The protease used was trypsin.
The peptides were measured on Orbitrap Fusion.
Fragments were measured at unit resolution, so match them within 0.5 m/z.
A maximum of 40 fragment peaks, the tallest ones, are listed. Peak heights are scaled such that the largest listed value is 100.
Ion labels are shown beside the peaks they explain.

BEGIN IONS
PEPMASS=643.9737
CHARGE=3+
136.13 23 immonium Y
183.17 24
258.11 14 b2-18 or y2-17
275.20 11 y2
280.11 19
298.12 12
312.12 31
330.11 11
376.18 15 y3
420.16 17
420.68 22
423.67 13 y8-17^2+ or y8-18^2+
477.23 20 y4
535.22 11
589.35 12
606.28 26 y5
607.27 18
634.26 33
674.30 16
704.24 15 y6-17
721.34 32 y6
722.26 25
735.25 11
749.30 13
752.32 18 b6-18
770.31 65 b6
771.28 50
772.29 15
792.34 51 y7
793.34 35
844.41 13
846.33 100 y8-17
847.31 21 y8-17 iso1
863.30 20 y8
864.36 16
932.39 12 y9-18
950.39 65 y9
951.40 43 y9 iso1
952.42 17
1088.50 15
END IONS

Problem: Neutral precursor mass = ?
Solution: 1928.899 Da, i.e. (m/z − 1.00728) × 3.

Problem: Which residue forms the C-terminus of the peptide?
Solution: K, lysine.

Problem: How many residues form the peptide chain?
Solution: The peptide is 17 residues long.

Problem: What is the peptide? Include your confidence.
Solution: FKEDSYPISAADETTQK
ID confidence: almost certain